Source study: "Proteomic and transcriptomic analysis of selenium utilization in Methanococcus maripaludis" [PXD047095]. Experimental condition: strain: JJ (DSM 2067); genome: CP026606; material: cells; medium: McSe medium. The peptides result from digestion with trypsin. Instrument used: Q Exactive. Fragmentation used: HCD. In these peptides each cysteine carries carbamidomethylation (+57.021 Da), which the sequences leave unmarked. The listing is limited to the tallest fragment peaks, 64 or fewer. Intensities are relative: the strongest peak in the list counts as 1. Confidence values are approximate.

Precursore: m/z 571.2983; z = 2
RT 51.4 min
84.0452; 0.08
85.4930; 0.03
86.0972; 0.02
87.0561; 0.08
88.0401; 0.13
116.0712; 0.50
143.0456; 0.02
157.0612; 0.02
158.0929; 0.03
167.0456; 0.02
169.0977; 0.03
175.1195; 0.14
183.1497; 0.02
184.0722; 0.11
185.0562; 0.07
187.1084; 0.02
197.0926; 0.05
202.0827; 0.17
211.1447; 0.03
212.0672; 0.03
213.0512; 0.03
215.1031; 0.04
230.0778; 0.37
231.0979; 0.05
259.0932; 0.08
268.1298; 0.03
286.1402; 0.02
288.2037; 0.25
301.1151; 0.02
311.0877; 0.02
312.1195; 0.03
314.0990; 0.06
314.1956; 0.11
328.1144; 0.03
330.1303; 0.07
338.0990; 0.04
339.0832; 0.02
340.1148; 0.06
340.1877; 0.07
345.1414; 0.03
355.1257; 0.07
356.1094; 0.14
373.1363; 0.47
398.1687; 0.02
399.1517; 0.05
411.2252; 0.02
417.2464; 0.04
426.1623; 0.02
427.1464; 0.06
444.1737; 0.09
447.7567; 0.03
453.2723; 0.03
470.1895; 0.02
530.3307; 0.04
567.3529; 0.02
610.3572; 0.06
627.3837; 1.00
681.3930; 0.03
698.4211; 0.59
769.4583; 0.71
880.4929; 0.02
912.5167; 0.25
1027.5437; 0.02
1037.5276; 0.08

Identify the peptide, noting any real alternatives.
NDE[Methyl]AAPLELR
Est. probability: 90%

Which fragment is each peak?
627.3837 -> y5 | 769.4583 -> y7 | 698.4211 -> y6 | 373.1363 -> b3 | 230.0778 -> b2 | 912.5167 -> y8 | 288.2037 -> y2 | 202.0827 -> a2 | 356.1094 -> b3-NH3 | 175.1195 -> y1 | 88.0401 -> D immonium | 314.1956 -> y5²⁺ | 444.1737 -> b4 | 87.0561 -> a1 | 259.0932 -> internal DE[Methyl] | 84.0452 -> E-H2O immonium | 340.1877 -> internal PLE | 355.1257 -> b3-H2O | 330.1303 -> internal DE[Methyl]A | 427.1464 -> b4-NH3 | 610.3572 -> y5-NH3 | 231.0979 -> internal DE[Methyl]-CO | 197.0926 -> internal E[Methyl]A-H2O | 417.2464 -> y3 | 530.3307 -> y4 | 215.1031 -> internal E[Methyl]A | 213.0512 -> b2-NH3 | 158.0929 -> y1-NH3 | 212.0672 -> b2-H2O | 312.1195 -> internal DE[Methyl]A-H2O | 211.1447 -> internal PL | 447.7567 -> y8-H2O²⁺ | 268.1298 -> internal E[Methyl]AA-H2O | 345.1414 -> a3 | 681.3930 -> y6-NH3 | 453.2723 -> internal PLEL | 169.0977 -> internal AP | 187.1084 -> internal E[Methyl]A-CO | 86.0972 -> L/I immonium | 183.1497 -> internal PL-CO | 1027.5437 -> y9 | 426.1623 -> b4-H2O | 286.1402 -> internal E[Methyl]AA | 411.2252 -> internal APLE